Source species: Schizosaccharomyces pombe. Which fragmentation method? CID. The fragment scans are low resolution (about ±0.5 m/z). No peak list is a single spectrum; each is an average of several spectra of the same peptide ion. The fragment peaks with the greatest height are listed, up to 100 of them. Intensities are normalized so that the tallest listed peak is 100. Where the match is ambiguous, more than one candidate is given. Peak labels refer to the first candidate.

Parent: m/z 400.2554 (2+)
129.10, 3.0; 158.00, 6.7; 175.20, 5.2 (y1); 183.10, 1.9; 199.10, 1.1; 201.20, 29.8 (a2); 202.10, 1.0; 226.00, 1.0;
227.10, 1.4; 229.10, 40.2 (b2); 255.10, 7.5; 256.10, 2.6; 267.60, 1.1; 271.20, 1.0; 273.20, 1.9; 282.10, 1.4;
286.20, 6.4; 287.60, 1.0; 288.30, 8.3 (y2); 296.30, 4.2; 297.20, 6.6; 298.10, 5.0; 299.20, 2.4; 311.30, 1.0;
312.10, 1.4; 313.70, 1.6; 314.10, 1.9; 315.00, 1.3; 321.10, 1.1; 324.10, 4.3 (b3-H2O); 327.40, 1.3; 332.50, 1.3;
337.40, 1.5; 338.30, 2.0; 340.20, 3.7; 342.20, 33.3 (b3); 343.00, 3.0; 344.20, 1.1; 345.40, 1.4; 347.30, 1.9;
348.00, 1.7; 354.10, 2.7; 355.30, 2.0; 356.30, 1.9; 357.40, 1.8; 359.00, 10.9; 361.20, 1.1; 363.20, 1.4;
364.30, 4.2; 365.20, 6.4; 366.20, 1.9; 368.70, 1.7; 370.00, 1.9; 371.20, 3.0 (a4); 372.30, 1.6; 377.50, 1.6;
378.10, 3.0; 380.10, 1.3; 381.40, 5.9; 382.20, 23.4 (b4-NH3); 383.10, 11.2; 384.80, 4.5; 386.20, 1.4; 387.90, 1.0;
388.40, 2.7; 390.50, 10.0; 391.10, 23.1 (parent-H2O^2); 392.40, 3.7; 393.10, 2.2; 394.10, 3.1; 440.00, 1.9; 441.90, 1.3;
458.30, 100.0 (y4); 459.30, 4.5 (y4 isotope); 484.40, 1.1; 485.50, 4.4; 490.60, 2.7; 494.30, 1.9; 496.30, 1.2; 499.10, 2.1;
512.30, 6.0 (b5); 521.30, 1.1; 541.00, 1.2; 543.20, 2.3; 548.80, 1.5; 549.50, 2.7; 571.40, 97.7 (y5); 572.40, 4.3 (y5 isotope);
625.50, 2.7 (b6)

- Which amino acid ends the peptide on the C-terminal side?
  Arginine, symbol R.

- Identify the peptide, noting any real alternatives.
  DLIGLLR (highly likely)

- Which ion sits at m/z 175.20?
  The ion at m/z 175.20 is y1, corresponding to the last residue (R), charge 1+.

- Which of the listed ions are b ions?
  b2, b3, b5 and b6.

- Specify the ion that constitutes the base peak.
  At m/z 458.30 the ion is y4, which denotes the last 4 residues (GLLR), charge 1+.

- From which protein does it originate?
  TBC domain-containing protein C23D3.03c (SPAC23D3.03c, Q09844), residues 295 to 301.